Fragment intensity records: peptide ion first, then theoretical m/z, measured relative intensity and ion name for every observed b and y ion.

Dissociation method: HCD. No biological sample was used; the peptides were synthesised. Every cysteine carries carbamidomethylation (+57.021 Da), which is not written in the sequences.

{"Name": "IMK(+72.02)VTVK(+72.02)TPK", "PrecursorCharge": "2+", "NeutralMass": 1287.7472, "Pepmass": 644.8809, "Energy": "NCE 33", "mz": [147.11, 244.17, 245.13, 345.21, 445.25, 522.82, 544.32, 545.33, 588.34, 644.40, 745.45, 844.51, 1044.63, 1175.67], "intensity": [26, 62, 18, 30, 56, 6, 5, 17, 6, 17, 100, 84, 59, 12], "ann": ["y1", "y2", "b2", "y3", "b3", "y8^2", "b4", "y4", "y9^2", "y5", "y6", "y7", "y8", "y9"]}

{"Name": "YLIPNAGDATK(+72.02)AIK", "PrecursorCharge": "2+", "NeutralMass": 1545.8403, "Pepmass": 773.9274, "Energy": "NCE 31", "mz": [147.11, 260.20, 277.15, 331.23, 390.24, 438.25, 487.29, 530.79, 531.35, 579.31, 601.33, 608.81, 632.40, 635.85, 644.33, 700.87, 703.43, 818.46, 844.42, 875.48, 915.46, 946.52, 1016.50, 1060.56, 1157.62, 1216.62, 1270.70, 1383.78], "intensity": [26, 8, 100, 4, 6, 1, 1, 1, 3, 44, 2, 1, 5, 6, 1, 1, 14, 3, 1, 15, 2, 19, 1, 14, 53, 2, 2, 1], "ann": ["y1", "y2", "b2", "y3", "b3", "y8^2", "b4", "y10^2", "y4", "y11^2", "b5", "b11^2", "y5", "y12^2", "b12^2", "b13^2", "y6", "y7", "b8", "y8", "b9", "y9", "b10", "y10", "y11", "b11", "y12", "y13"]}

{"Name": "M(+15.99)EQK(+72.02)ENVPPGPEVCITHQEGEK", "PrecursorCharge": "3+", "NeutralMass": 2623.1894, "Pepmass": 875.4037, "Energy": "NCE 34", "mz": [147.11, 277.09, 333.18, 405.14, 462.22, 590.28, 600.79, 605.26, 727.34, 734.30, 742.35, 828.38, 848.35, 941.47, 947.41, 1483.68], "intensity": [55, 50, 65, 100, 43, 47, 35, 42, 60, 42, 71, 55, 60, 45, 80, 32], "ann": ["y1", "b2", "y3", "b3", "y4", "y5", "y10^2", "b4", "y6", "b5", "y13^2", "y7", "b6", "y8", "b7", "y13"]}

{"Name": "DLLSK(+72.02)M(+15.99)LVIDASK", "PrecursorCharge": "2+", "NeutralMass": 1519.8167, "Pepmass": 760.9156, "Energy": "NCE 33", "mz": [147.11, 229.12, 234.14, 305.18, 342.20, 420.21, 429.23, 533.29, 546.80, 590.32, 632.36, 646.86, 745.45, 776.39, 889.47, 892.48, 988.54, 1092.60, 1179.63, 1292.71], "intensity": [21, 100, 24, 26, 18, 49, 9, 46, 14, 7, 28, 4, 33, 5, 3, 41, 3, 18, 45, 10], "ann": ["y1", "b2", "y2", "y3", "b3", "y4", "b4", "y5", "y9^2", "y10^2", "y6", "y11^2", "y7", "b6", "b7", "y8", "b8", "y9", "y10", "y11"]}

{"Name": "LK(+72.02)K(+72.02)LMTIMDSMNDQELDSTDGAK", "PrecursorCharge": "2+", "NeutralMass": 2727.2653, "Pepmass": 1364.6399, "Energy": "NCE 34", "mz": [218.15, 275.17, 314.21, 491.25, 514.32, 578.28, 627.41, 693.30, 806.39, 1063.49, 1756.70], "intensity": [10, 29, 96, 11, 100, 31, 11, 20, 20, 14, 13], "ann": ["y2", "y3", "b2", "y5", "b3", "y6", "b4", "y7", "y8", "y10", "y16"]}

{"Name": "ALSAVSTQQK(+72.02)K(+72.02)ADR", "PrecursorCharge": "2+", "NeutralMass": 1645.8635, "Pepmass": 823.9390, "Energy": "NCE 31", "mz": [175.12, 185.13, 272.16, 290.15, 343.20, 361.18, 442.27, 509.27, 529.30, 559.79, 561.30, 603.31, 652.84, 758.40, 761.42, 788.42, 889.47, 1017.53, 1086.58, 1118.58, 1205.61, 1286.70, 1304.68, 1375.72, 1462.75, 1472.76], "intensity": [24, 31, 19, 13, 20, 21, 12, 5, 4, 2, 21, 1, 2, 4, 18, 1, 25, 21, 5, 32, 100, 2, 33, 13, 12, 1], "ann": ["y1", "b2", "b3", "y2", "b4", "y3", "b5", "y7^2", "b6", "y8^2", "y4", "y9^2", "y10^2", "b8", "y5", "y13^2", "y6", "y7", "b10", "y8", "y9", "b11", "y10", "y11", "y12", "b13"]}

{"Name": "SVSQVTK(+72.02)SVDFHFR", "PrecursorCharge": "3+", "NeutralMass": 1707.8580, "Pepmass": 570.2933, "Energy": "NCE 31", "mz": [175.12, 187.11, 274.14, 303.66, 322.19, 361.17, 401.72, 402.20, 410.71, 454.22, 459.25, 552.28, 554.28, 604.81, 606.31, 654.34, 718.37, 721.34, 761.89, 820.41, 907.44, 1107.56, 1208.61, 1307.67], "intensity": [38, 78, 10, 5, 27, 6, 2, 1, 5, 9, 20, 2, 28, 49, 50, 32, 1, 57, 34, 24, 100, 41, 37, 9], "ann": ["y1", "b2", "b3", "y4^2", "y2", "y5^2", "b7^2", "b4", "y6^2", "y7^2", "y3", "b10^2", "y8^2", "y9^2", "y4", "y10^2", "y11^2", "y5", "y12^2", "y6", "y7", "y8", "y9", "y10"]}

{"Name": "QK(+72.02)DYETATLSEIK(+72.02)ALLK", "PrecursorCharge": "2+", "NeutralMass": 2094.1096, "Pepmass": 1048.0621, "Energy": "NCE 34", "mz": [147.11, 260.20, 329.18, 373.28, 444.21, 444.32, 607.27, 644.43, 736.31, 757.52, 886.56, 908.40, 973.59, 1009.45, 1086.68, 1187.72, 1258.76, 1359.81, 1451.69, 1488.85, 1651.92, 1766.94], "intensity": [40, 44, 87, 40, 47, 85, 15, 79, 17, 37, 21, 6, 100, 5, 59, 85, 62, 79, 13, 36, 12, 26], "ann": ["y1", "y2", "b2", "y3", "b3", "y4", "b4", "y5", "b5", "y6", "y7", "b7", "y8", "b8", "y9", "y10", "y11", "y12", "b12", "y13", "y14", "y15"]}

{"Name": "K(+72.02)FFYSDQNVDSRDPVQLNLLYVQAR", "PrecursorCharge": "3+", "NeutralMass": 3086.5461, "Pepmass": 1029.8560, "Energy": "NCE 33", "mz": [175.12, 246.16, 348.19, 374.21, 473.28, 495.26, 636.35, 658.32, 749.43, 862.51, 886.49, 944.01, 976.56, 993.54, 1050.56, 1089.64, 1114.59, 1172.11, 1215.62, 1217.70, 1297.15, 1316.77, 1370.69, 1413.82, 1444.22, 1528.85], "intensity": [23, 5, 75, 7, 11, 86, 22, 5, 19, 14, 100, 28, 30, 9, 24, 20, 39, 27, 68, 19, 69, 4, 90, 41, 14, 5], "ann": ["y1", "y2", "b2", "y3", "y4", "b3", "y5", "b4", "y6", "y7", "y15^2", "y16^2", "y8", "y17^2", "y18^2", "y9", "y19^2", "y20^2", "y21^2", "y10", "y22^2", "y11", "y23^2", "y12", "y24^2", "y13"]}

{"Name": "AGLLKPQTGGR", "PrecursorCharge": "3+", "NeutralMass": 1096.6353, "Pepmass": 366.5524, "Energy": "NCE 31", "mz": [129.07, 175.12, 242.15, 289.16, 308.16, 355.23, 372.21, 390.21, 428.75, 485.30, 513.81, 518.27, 615.32, 743.42, 856.50], "intensity": [10, 100, 3, 4, 20, 1, 20, 5, 12, 6, 19, 3, 65, 5, 1], "ann": ["b2", "y1", "b3", "y3", "y6^2", "b4", "y7^2", "y4", "y8^2", "y9^2", "y10^2", "y5", "y6", "y7", "y8"]}

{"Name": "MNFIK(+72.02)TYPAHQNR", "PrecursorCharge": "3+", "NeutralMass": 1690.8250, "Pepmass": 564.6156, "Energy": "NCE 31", "mz": [175.12, 246.09, 289.16, 313.16, 361.69, 393.16, 417.22, 443.22, 485.74, 534.27, 554.28, 593.80, 625.32, 650.34, 706.36, 722.37, 723.88, 807.41, 885.43, 986.48, 1138.56, 1186.60], "intensity": [91, 74, 15, 9, 35, 36, 30, 40, 1, 3, 23, 21, 17, 45, 18, 100, 10, 2, 27, 32, 4, 14], "ann": ["y1", "b2", "y2", "y5^2", "y6^2", "b3", "y3", "y7^2", "b7^2", "b8^2", "y4", "y9^2", "y5", "y10^2", "b5", "y6", "y11^2", "b6", "y7", "y8", "b9", "y9"]}

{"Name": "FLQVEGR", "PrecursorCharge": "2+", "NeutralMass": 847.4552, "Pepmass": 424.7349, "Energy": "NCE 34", "mz": [175.12, 232.14, 261.16, 361.18, 460.25, 588.31, 701.39], "intensity": [82, 47, 11, 26, 47, 100, 20], "ann": ["y1", "y2", "b2", "y3", "y4", "y5", "y6"]}

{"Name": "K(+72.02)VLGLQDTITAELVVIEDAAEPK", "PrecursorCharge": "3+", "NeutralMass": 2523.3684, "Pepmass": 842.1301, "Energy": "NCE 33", "mz": [147.11, 244.17, 258.14, 300.19, 373.21, 413.28, 444.25, 799.44, 971.50], "intensity": [9, 10, 5, 100, 14, 23, 7, 38, 10], "ann": ["y1", "y2", "y5^2", "b2", "y3", "b3", "y4", "y15^2", "y9"]}

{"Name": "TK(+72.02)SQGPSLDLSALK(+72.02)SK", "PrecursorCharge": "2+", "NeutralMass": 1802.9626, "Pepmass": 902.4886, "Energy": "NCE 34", "mz": [147.11, 234.14, 302.17, 389.20, 434.26, 517.26, 547.34, 574.28, 615.85, 618.38, 629.32, 644.36, 705.41, 818.50, 933.53, 1046.61, 1133.64, 1230.69, 1287.72, 1415.77, 1502.81], "intensity": [10, 25, 100, 52, 45, 4, 25, 9, 8, 23, 3, 4, 36, 27, 41, 13, 9, 52, 70, 4, 42], "ann": ["y1", "y2", "b2", "b3", "y3", "b4", "y4", "b5", "y11^2", "y5", "b12^2", "y12^2", "y6", "y7", "y8", "y9", "y10", "y11", "y12", "y13", "y14"]}